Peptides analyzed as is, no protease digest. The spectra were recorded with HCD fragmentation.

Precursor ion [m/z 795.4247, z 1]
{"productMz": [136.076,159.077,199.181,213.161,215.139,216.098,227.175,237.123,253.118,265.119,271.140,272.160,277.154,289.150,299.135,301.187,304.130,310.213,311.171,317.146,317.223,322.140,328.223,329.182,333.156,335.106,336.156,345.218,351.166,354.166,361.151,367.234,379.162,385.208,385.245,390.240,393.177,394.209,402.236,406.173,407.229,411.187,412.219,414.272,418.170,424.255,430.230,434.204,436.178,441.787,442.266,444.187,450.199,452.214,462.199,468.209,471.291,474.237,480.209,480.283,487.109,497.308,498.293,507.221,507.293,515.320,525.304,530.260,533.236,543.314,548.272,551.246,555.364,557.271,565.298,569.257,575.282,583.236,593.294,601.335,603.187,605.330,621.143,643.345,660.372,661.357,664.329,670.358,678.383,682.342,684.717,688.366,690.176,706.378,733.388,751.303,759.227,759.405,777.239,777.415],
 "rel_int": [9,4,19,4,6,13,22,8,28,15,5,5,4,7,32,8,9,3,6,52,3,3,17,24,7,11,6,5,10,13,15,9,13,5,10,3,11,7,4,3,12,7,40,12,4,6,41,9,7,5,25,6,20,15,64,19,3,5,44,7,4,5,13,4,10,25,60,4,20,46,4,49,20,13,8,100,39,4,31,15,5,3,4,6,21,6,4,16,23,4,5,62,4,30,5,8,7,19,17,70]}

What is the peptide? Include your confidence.
* LITGGTYA - 0.99

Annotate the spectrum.
  136.08 Y immonium
  159.08 internal-TG
  199.18 a2
  215.14 internal-IT
  216.10 internal-TGG
  227.18 b2
  237.12 internal-TY-CO
  253.12 y2
  265.12 internal-TY
  272.16 internal-ITG
  304.13 internal-GTY-H2O
  317.15 internal-TGGT
  322.14 internal-GTY
  328.22 b3
  329.18 internal-ITGG
  336.16 y3-H2O
  354.17 y3
  367.23 b4-H2O
  379.16 internal-GGTY
  385.25 b4
  393.18 y4-H2O
  411.19 y4
  414.27 a5
  424.26 b5-H2O
  442.27 b5
  450.20 y5-H2O
  468.21 y5
  515.32 a6
  525.30 b6-H2O
  543.31 b6
  551.25 y6-H2O
  569.26 y6
  664.33 y7-H2O
  678.38 a7
  682.34 y7
  688.37 b7-H2O
  706.38 b7
  777.42 parent-H2O

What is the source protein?
Tetraspanin-3 (TSPAN3, O60637), residues 246 to 253.

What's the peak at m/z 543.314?
m/z 543.314 is due to b6, that is, the first 6 residues (LITGGT), charge 1+.

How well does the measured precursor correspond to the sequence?
The m/z calculates to 795.4247, so the error is 0.0 ppm.

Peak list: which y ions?
y2, y3, y4, y5, y6 and y7.